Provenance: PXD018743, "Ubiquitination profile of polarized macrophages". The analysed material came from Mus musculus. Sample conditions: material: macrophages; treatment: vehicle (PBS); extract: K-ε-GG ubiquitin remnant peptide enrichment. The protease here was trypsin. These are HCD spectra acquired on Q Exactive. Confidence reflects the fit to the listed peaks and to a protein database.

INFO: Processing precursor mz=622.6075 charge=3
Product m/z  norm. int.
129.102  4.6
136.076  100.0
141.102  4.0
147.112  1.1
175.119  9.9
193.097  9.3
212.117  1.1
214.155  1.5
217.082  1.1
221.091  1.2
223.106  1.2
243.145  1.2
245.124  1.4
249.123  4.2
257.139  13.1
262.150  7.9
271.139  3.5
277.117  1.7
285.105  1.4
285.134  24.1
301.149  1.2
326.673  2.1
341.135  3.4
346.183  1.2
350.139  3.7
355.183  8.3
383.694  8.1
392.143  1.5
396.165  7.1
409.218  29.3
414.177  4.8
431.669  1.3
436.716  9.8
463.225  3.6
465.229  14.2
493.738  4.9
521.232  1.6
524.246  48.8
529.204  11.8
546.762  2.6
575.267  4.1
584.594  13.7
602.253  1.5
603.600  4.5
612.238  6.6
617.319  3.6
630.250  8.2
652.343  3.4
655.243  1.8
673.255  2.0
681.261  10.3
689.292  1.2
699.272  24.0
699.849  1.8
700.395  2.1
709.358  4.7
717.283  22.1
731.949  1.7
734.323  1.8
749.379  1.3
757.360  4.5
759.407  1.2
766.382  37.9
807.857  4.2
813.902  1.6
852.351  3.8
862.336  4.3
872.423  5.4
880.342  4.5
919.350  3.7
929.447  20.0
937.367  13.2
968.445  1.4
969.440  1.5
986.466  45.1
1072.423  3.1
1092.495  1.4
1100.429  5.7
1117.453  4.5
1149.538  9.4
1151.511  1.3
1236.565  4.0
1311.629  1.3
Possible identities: {"HFEDTSYGYK(+114.04)DFSR": "very high"}
Elemental formula: C83H112N22O28 | Cleavages seen: 12 of 13 | From protein: Sestrin-1 (Sesn1, P58006) | Location: 328-341 | Species: Mus musculus | Measured neutral mass: 1864.801 Da | Order taken from the database: H1-F2
Explained peaks: y1 at 175.119 | y2 at 262.150 | y3 at 409.218 | y4 at 524.246 | y5 at 766.382 | y5++ at 383.694 | y6 at 929.447 | y6++ at 465.229 | y7 at 986.466 | y7++ at 493.738 | y8 at 1149.538 | y8++ at 575.267 | y9 at 1236.565 | b2 at 285.134 | b3 at 414.177 | b4 at 529.204 | b5 at 630.250 | b6 at 717.283 | b7 at 880.342 | b8 at 937.367 | b9 at 1100.429 | y2-NH3 at 245.124 | y7-NH3 at 969.440 | b3-H2O at 396.165 | b5-H2O at 612.238 | b6-H2O at 699.272 | b6-H2O++ at 350.139 | b7-H2O at 862.336 | b7-H2O++ at 431.669 | b8-H2O at 919.350 | a2 at 257.139 | a5 at 602.253 | a6 at 689.292 | a7 at 852.351 | int. YG-CO at 193.097 | int. DT at 217.082 | int. YG at 221.091 | int. FE-CO at 249.123 | int. FE at 277.117 | int. FED at 392.143 | int. YK(+114.04)D at 521.232 | Y immonium at 136.076